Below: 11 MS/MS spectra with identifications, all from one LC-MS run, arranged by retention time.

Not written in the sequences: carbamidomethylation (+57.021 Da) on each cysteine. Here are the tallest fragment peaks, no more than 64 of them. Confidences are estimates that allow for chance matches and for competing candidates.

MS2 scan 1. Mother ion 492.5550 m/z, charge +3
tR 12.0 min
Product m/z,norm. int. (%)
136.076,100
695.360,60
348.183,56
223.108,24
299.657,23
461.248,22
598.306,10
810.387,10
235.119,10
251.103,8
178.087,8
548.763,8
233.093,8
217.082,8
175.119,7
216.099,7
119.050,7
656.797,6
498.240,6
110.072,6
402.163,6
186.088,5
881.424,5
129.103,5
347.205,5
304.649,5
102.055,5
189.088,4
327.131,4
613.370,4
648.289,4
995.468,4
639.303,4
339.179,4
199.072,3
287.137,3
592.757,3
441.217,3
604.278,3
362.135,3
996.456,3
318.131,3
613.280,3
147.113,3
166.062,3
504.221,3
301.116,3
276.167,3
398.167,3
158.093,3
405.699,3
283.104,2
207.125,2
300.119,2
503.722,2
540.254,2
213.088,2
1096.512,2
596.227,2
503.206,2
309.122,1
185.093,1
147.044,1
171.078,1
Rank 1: YSETNADPHNATR (99%)
Modifications: none
Observed mass: 1474.643 Da
Residues the ladder does not order: none
Fragment ions:
| m/z | ion |
|---|---|
| 175.12 | y1+ +R |
| 276.17 | y2+ +T |
| 347.21 | y3+ +A |
| 461.25 | y4+ +N |
| 598.31 | y5+ +H |
| 299.66 | y5++ |
| 695.36 | y6+ +P |
| 348.18 | y6++ |
| 810.39 | y7+ +D |
| 405.70 | y7++ |
| 881.42 | y8+ +A |
| 441.22 | y8++ |
| 995.47 | y9+ +N |
| 498.24 | y9++ |
| 1096.51 | y10+ +T |
| 548.76 | y10++ |
| 613.28 | y11++ +E |
| 656.80 | y12++ +S |
| 251.10 | b2+ +YS |
| 158.09 | y1-NH3+ |
| 339.18 | y6-H2O++ |
| 540.25 | y10-NH3++ |
| 604.28 | y11-H2O++ |
| 648.29 | y12-NH3++ |
| 233.09 | b2-H2O+ |
| 362.14 | b3-H2O+ |
| 223.11 | a2+ |
| 185.09 | DP-CO internal |
| 186.09 | NA internal |
| 189.09 | SE-CO internal |
| 199.07 | SE-H2O internal |
| 207.13 | PH-CO internal |
| 213.09 | DP internal |
| 216.10 | TN internal |
| 217.08 | SE internal |
| 235.12 | PH internal |
| 287.14 | TNA internal |
| 300.12 | SET-H2O internal |
| 301.12 | NAD internal |
| 318.13 | SET internal |
| 398.17 | NADP internal |
| 402.16 | TNAD internal |
| 102.06 | immonium E |
| 110.07 | immonium H |
| 136.08 | immonium Y |

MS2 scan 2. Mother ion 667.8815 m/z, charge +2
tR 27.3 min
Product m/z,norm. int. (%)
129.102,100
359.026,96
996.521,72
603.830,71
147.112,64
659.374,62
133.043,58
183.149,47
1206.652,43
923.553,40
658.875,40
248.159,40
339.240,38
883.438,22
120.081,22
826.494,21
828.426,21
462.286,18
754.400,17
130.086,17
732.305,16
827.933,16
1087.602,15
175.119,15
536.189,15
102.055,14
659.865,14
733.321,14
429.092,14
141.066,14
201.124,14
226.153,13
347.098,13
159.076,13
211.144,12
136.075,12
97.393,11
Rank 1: KPIIEYETLTK (99%)
Modifications: none
Observed mass: 1333.748 Da
Residues the ladder does not order: Y6-E7, T8-L9
Fragment ions:
| m/z | ion |
|---|---|
| 147.11 | y1+ +K |
| 248.16 | y2+ +T |
| 462.29 | y4+ +TL |
| 754.40 | y6+ +YE |
| 883.44 | y7+ +E |
| 996.52 | y8+ +I |
| 1206.65 | y10+ +PI |
| 603.83 | y10++ |
| 226.15 | b2+ +KP |
| 339.24 | b3+ +I |
| 1087.60 | b9+ |
| 129.10 | y1-H2O+ |
| 130.09 | y1-NH3+ |
| 658.88 | prec-H2O++ |
| 659.37 | prec-NH3++ |
| 183.15 | PI-CO internal |
| 211.14 | PI internal |
| 102.06 | immonium E |
| 136.08 | immonium Y |

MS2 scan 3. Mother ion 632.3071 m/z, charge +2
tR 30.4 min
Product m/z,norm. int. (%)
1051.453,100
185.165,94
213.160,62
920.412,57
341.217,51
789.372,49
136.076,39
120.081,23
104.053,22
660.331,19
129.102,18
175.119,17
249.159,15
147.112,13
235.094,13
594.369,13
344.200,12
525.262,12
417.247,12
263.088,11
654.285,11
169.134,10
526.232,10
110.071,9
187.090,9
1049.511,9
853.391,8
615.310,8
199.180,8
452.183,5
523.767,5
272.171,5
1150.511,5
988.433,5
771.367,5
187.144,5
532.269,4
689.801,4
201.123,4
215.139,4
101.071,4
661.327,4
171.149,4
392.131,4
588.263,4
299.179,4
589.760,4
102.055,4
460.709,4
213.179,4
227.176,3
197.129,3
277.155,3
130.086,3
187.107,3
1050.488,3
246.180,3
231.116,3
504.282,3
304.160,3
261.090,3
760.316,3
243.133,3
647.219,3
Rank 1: LVMMEQDLER (99%)
Modifications: none
Observed mass: 1262.600 Da
Residues the ladder does not order: none
Fragment ions:
| m/z | ion |
|---|---|
| 175.12 | y1+ +R |
| 304.16 | y2+ +E |
| 417.25 | y3+ +L |
| 532.27 | y4+ +D |
| 660.33 | y5+ +Q |
| 789.37 | y6+ +E |
| 920.41 | y7+ +M |
| 460.71 | y7++ |
| 1051.45 | y8+ +M |
| 526.23 | y8++ |
| 1150.51 | y9+ +V |
| 213.16 | b2+ +LV |
| 344.20 | b3+ +M |
| 771.37 | y6-H2O+ |
| 185.17 | a2+ |
| 215.14 | LE-CO internal |
| 231.12 | VM internal |
| 235.09 | MM-CO internal |
| 243.13 | LE internal |
| 261.09 | ME internal |
| 263.09 | MM internal |
| 392.13 | MME internal |
| 101.07 | immonium Q |
| 102.06 | immonium E |
| 104.05 | immonium M |

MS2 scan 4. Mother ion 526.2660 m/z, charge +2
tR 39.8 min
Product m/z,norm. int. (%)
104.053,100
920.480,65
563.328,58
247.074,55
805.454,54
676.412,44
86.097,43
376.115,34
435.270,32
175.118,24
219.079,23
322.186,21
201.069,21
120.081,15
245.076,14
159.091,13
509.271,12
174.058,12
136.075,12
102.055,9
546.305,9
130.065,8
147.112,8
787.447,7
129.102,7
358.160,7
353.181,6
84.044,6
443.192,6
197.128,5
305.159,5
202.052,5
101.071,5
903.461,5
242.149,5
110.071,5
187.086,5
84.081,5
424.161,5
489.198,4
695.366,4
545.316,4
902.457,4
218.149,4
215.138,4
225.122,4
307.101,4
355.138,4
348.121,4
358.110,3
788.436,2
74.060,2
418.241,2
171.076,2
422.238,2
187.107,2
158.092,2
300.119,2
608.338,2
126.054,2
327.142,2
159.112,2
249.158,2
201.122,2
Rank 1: MDELQLFR (99%)
Modifications: none
Observed mass: 1050.517 Da
Residues the ladder does not order: none
Fragment ions:
| m/z | ion |
|---|---|
| 175.12 | y1+ +R |
| 322.19 | y2+ +F |
| 435.27 | y3+ +L |
| 563.33 | y4+ +Q |
| 676.41 | y5+ +L |
| 805.45 | y6+ +E |
| 920.48 | y7+ +D |
| 247.07 | b2+ +MD |
| 376.12 | b3+ +E |
| 489.20 | b4+ +L |
| 158.09 | y1-NH3+ |
| 305.16 | y2-NH3+ |
| 418.24 | y3-NH3+ |
| 545.32 | y4-H2O+ |
| 546.31 | y4-NH3+ |
| 787.45 | y6-H2O+ |
| 903.46 | y7-NH3+ |
| 219.08 | a2+ |
| 348.12 | a3+ |
| 242.15 | LQ internal |
| 245.08 | DE internal |
| 358.16 | DEL internal |
| 84.04 | immonium E-H2O |
| 86.10 | immonium L/I |
| 101.07 | immonium Q |
| 102.06 | immonium E |
| 104.05 | immonium M |
| 120.08 | immonium F |

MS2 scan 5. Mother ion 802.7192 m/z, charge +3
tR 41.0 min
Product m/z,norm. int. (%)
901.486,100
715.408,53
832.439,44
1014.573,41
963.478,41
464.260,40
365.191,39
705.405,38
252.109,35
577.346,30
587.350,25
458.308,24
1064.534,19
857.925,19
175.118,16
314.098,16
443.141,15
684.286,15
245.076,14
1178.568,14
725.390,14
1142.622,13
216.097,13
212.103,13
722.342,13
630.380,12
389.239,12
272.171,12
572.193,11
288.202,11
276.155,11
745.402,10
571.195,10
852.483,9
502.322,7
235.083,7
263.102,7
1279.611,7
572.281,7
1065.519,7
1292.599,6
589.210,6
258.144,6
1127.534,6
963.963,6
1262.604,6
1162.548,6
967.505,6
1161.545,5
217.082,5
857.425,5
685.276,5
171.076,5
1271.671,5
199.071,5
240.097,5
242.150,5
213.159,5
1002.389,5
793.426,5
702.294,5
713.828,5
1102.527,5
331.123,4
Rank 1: NHIVLQFDCTNTMSDQLLEK (99%)
Modifications: only the fixed ones
Observed mass: 2405.136 Da
Residues the ladder does not order: N1-H2, E19-K20
Fragment ions:
| m/z | ion |
|---|---|
| 276.16 | y2+ +EK |
| 389.24 | y3+ +L |
| 502.32 | y4+ +L |
| 630.38 | y5+ +Q |
| 745.40 | y6+ +D |
| 832.44 | y7+ +S |
| 963.48 | y8+ +M |
| 1064.53 | y9+ +T |
| 1178.57 | y10+ +N |
| 1279.61 | y11+ +T |
| 252.11 | b2+ +NH |
| 365.19 | b3+ +I |
| 464.26 | b4+ +V |
| 577.35 | b5+ +L |
| 705.41 | b6+ +Q |
| 852.48 | b7+ +F |
| 967.51 | b8+ +D |
| 1127.53 | b9+ +C |
| 722.34 | b12++ +TNT |
| 258.14 | y2-H2O+ |
| 1161.55 | y10-NH3+ |
| 1262.60 | y11-NH3+ |
| 235.08 | b2-NH3+ |
| 713.83 | b12-NH3++ |
| 213.16 | IV internal |
| 216.10 | TN internal |
| 242.15 | LQ internal |
| 263.10 | FD internal |
| 331.12 | SDQ internal |
| 1162.55 | y10-NH3+ iso1 |

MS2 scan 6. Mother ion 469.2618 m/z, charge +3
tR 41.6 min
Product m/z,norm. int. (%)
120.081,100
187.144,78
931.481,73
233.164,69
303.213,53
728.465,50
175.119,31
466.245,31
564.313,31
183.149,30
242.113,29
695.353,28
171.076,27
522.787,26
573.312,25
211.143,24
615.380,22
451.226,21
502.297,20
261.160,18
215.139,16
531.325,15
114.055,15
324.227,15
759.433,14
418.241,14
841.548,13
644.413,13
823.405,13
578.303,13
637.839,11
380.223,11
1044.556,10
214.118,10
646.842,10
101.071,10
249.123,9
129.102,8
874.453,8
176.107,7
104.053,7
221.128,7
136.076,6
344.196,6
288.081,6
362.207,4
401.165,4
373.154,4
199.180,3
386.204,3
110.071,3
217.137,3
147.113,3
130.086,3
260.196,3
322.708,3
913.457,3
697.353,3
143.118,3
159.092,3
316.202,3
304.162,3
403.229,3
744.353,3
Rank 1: LFTLGDDLLDKR (99%)
Modifications: none
Observed mass: 1404.764 Da
Residues the ladder does not order: none
Fragment ions:
| m/z | ion |
|---|---|
| 175.12 | y1+ +R |
| 303.21 | y2+ +K |
| 418.24 | y3+ +D |
| 531.33 | y4+ +L |
| 644.41 | y5+ +L |
| 322.71 | y5++ |
| 759.43 | y6+ +D |
| 380.22 | y6++ |
| 874.45 | y7+ +D |
| 931.48 | y8+ +G |
| 466.25 | y8++ |
| 1044.56 | y9+ +L |
| 522.79 | y9++ |
| 573.31 | y10++ +T |
| 646.84 | y11++ +F |
| 261.16 | b2+ +LF |
| 362.21 | b3+ +T |
| 564.31 | y10-H2O++ |
| 637.84 | y11-H2O++ |
| 344.20 | b3-H2O+ |
| 744.35 | b7-H2O+ |
| 233.16 | a2+ |
| 187.14 | TL-CO internal |
| 215.14 | TL internal |
| 221.13 | FT-CO internal |
| 249.12 | FT internal |
| 288.08 | GDD internal |
| 401.17 | LGDD internal |
| 120.08 | immonium F |

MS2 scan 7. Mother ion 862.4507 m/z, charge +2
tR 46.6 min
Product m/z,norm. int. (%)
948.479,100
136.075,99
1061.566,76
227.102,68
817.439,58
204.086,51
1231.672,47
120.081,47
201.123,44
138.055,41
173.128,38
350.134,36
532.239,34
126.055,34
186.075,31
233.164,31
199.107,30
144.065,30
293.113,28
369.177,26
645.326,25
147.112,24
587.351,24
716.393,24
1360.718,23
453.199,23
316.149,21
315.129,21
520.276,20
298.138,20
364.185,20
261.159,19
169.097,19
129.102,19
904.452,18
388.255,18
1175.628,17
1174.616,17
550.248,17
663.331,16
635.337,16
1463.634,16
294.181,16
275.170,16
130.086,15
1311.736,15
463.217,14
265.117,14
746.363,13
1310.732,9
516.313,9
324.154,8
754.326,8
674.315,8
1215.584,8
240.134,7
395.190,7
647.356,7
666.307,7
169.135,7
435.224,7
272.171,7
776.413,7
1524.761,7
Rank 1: SLYEGLIMTEAQLQK (99%)
Modifications: none
Observed mass: 1722.887 Da
Residues the ladder does not order: S1-L2
Fragment ions:
| m/z | ion |
|---|---|
| 147.11 | y1+ +K |
| 275.17 | y2+ +Q |
| 388.26 | y3+ +L |
| 516.31 | y4+ +Q |
| 587.35 | y5+ +A |
| 716.39 | y6+ +E |
| 817.44 | y7+ +T |
| 948.48 | y8+ +M |
| 1061.57 | y9+ +I |
| 1231.67 | y11+ +GL |
| 1360.72 | y12+ +E |
| 201.12 | b2+ +SL |
| 364.19 | b3+ +Y |
| 550.25 | b5+ +EG |
| 663.33 | b6+ +L |
| 776.41 | b7+ +I |
| 129.10 | y1-H2O+ |
| 130.09 | y1-NH3+ |
| 532.24 | b5-H2O+ |
| 645.33 | b6-H2O+ |
| 173.13 | a2+ |
| 635.34 | a6+ |
| 265.12 | YE-CO internal |
| 293.11 | YE internal |
| 350.13 | YEG internal |
| 463.22 | LYEG internal |
| 136.08 | immonium Y |

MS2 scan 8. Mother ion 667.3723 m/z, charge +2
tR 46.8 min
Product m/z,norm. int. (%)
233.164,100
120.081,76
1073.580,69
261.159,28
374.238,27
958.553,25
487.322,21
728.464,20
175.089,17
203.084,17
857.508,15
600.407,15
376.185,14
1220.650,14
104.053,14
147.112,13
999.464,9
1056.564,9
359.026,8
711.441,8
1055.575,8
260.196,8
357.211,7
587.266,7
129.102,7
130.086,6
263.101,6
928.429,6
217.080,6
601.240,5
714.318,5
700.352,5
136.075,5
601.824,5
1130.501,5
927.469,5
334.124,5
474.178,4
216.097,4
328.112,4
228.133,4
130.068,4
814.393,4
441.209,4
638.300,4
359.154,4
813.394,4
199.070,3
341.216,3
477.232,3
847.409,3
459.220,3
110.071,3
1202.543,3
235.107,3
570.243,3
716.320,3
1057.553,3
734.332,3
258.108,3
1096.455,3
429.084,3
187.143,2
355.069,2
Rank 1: LFDTEQLLNLK (99%)
Modifications: none
Observed mass: 1332.730 Da
Residues the ladder does not order: none
Fragment ions:
| m/z | ion |
|---|---|
| 147.11 | y1+ +K |
| 260.20 | y2+ +L |
| 374.24 | y3+ +N |
| 487.32 | y4+ +L |
| 600.41 | y5+ +L |
| 728.46 | y6+ +Q |
| 857.51 | y7+ +E |
| 958.55 | y8+ +T |
| 1073.58 | y9+ +D |
| 1220.65 | y10+ +F |
| 261.16 | b2+ +LF |
| 376.19 | b3+ +D |
| 477.23 | b4+ +T |
| 734.33 | b6+ +EQ |
| 847.41 | b7+ +L |
| 129.10 | y1-H2O+ |
| 130.09 | y1-NH3+ |
| 357.21 | y3-NH3+ |
| 711.44 | y6-NH3+ |
| 1055.58 | y9-H2O+ |
| 601.82 | y10-H2O++ |
| 459.22 | b4-H2O+ |
| 716.32 | b6-H2O+ |
| 233.16 | a2+ |
| 199.07 | DT-H2O internal |
| 217.08 | DT internal |
| 228.13 | LN internal |
| 235.11 | FD-CO internal |
| 258.11 | EQ internal |
| 263.10 | FD internal |
| 341.22 | LLN internal |
| 359.15 | TEQ internal |
| 474.18 | DTEQ internal |
| 120.08 | immonium F |
Another precursor seems to contribute: MAMADVLCYMK [z=2] - b2+ 203.08, b3+ 334.12, y6+ 813.39, y7+ 928.43, y8+ 999.46, y9+ 1130.50

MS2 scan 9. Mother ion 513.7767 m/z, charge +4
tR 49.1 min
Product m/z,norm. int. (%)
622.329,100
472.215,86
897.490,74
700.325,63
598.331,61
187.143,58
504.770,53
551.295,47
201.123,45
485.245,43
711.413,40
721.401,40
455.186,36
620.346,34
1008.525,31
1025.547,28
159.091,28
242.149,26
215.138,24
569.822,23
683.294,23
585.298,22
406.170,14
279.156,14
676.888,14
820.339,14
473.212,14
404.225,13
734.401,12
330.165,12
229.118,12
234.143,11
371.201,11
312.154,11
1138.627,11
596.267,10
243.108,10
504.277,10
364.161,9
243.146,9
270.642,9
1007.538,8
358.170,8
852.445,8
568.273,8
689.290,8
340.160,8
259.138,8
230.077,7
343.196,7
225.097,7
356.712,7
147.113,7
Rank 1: NKDNIDITLQWLINHSK (99%)
Modifications: none
Observed mass: 2051.078 Da
Residues the ladder does not order: N1-K2
Fragment ions:
| m/z | ion |
|---|---|
| 147.11 | y1+ +K |
| 234.14 | y2+ +S |
| 371.20 | y3+ +H |
| 485.25 | y4+ +N |
| 598.33 | y5+ +I |
| 711.41 | y6+ +L |
| 897.49 | y7+ +W |
| 1025.55 | y8+ +Q |
| 1138.63 | y9+ +L |
| 569.82 | y9++ |
| 620.35 | y10++ +T |
| 676.89 | y11++ +I |
| 734.40 | y12++ +D |
| 243.15 | b2+ +NK |
| 358.17 | b3+ +D |
| 472.22 | b4+ +N |
| 585.30 | b5+ +I |
| 700.33 | b6+ +D |
| 1007.54 | y8-H2O+ |
| 1008.53 | y8-NH3+ |
| 504.28 | y8-H2O++ |
| 504.77 | y8-NH3++ |
| 340.16 | b3-H2O+ |
| 455.19 | b4-NH3+ |
| 568.27 | b5-NH3+ |
| 683.29 | b6-NH3+ |
| 187.14 | IT-CO internal |
| 201.12 | ID-CO internal |
| 215.14 | IT internal |
| 225.10 | HS internal |
| 229.12 | ID internal |
| 230.08 | DN internal |
| 242.15 | LQ internal |
| 312.15 | DIT-H2O internal |
| 330.17 | DIT internal |
| 343.20 | TLQ internal |
| 159.09 | immonium W |

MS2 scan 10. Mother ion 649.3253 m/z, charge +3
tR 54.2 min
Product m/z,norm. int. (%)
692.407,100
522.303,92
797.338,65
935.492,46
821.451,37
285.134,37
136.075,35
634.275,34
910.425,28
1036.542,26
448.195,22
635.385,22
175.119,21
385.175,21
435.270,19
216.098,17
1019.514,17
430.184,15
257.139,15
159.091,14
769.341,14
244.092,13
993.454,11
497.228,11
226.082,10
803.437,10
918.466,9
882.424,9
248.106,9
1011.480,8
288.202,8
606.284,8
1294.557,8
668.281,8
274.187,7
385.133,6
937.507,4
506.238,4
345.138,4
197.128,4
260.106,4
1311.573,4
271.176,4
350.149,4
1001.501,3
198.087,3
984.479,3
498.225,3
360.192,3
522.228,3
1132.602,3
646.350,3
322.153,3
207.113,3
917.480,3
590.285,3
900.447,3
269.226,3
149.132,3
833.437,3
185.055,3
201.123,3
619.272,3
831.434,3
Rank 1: HFYWYLTNEGISFLR (99%)
Modifications: none
Observed mass: 1944.954 Da
Residues the ladder does not order: H1-F2
Fragment ions:
| m/z | ion |
|---|---|
| 175.12 | y1+ +R |
| 288.20 | y2+ +L |
| 435.27 | y3+ +F |
| 522.30 | y4+ +S |
| 635.39 | y5+ +I |
| 692.41 | y6+ +G |
| 821.45 | y7+ +E |
| 935.49 | y8+ +N |
| 1036.54 | y9+ +T |
| 285.13 | b2+ +HF |
| 448.20 | b3+ +Y |
| 634.28 | b4+ +W |
| 797.34 | b5+ +Y |
| 910.43 | b6+ +L |
| 506.24 | b7++ +T |
| 1311.57 | b10+ +NEG |
| 271.18 | y2-NH3+ |
| 803.44 | y7-H2O+ |
| 917.48 | y8-H2O+ |
| 918.47 | y8-NH3+ |
| 1019.51 | y9-NH3+ |
| 1132.60 | y10-NH3+ |
| 430.18 | b3-H2O+ |
| 993.45 | b7-H2O+ |
| 497.23 | b7-H2O++ |
| 619.27 | b9-NH3++ |
| 1294.56 | b10-NH3+ |
| 257.14 | a2+ |
| 606.28 | a4+ |
| 769.34 | a5+ |
| 882.42 | a6+ |
| 198.09 | TN-H2O internal |
| 201.12 | IS internal |
| 216.10 | TN internal |
| 226.08 | NE-H2O internal |
| 244.09 | NE internal |
| 322.15 | YW-CO internal |
| 345.14 | TNE internal |
| 350.15 | YW internal |
| 136.08 | immonium Y |
| 159.09 | immonium W |

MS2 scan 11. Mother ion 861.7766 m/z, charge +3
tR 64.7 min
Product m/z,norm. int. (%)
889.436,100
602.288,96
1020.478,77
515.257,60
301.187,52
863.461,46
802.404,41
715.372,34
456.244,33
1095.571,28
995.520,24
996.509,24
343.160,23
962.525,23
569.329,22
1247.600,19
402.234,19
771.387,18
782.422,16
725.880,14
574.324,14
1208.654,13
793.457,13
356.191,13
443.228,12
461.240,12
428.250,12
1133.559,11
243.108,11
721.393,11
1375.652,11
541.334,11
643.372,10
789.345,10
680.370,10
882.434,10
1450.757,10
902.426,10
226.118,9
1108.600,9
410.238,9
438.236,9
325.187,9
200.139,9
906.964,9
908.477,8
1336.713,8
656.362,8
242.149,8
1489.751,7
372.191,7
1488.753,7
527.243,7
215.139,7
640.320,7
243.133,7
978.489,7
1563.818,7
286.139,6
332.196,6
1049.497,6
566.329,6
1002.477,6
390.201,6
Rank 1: GIGDIISDPQVLQNLMSTLNPSDR (99%)
Modifications: none
Observed mass: 2582.308 Da
Residues the ladder does not order: G1-D4, P9-Q10, T18-R24
Fragment ions:
| m/z | ion |
|---|---|
| 802.40 | y7+ |
| 889.44 | y8+ +S |
| 1020.48 | y9+ +M |
| 1133.56 | y10+ +L |
| 1247.60 | y11+ +N |
| 1375.65 | y12+ +Q |
| 1488.75 | y13+ +L |
| 906.96 | y16++ +PQV |
| 343.16 | b4+ |
| 456.24 | b5+ +I |
| 569.33 | b6+ +I |
| 656.36 | b7+ +S |
| 771.39 | b8+ +D |
| 996.51 | b10+ +PQ |
| 1095.57 | b11+ +V |
| 1208.65 | b12+ +L |
| 1336.71 | b13+ +Q |
| 1450.76 | b14+ +N |
| 1563.82 | b15+ +L |
| 1002.48 | y9-H2O+ |
| 438.24 | b5-H2O+ |
| 978.49 | b10-H2O+ |
| 200.14 | a3+ |
| 428.25 | a5+ |
| 541.33 | a6+ |
| 215.14 | TL internal |
| 226.12 | PQ internal |
| 242.15 | LQ internal |
| 243.11 | QN internal |
| 286.14 | IGD internal |
| 325.19 | PQV internal |
| 356.19 | LQN internal |
| 566.33 | PQVLQ internal |
| 680.37 | PQVLQN internal |
| 1489.75 | y13+ iso1 |

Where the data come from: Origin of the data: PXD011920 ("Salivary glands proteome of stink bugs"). Comparative proteomics of salivary glands from two phytophagous stink bugs, the invasive brown marmorated stink bug and the native southern green stink bug, to characterise salivary proteins potentially involved in plant-insect interactions. Salivary glands were dissected from mature females of each species and analysed by LC-MS/MS. Salivary glands of four mature females per species dissected, sonicated in extraction buffer, centrifuged; reduced, alkylated, 2D Clean-Up Kit, in-solution trypsin digestion; nanoLC-ESI Q Exactive Plus, positive mode. Conditions of this sample: material: salivary glands (mature females); extract: soluble protein, trypsin digest. The digest was prepared with trypsin. Spectrometer: Q Exactive Plus.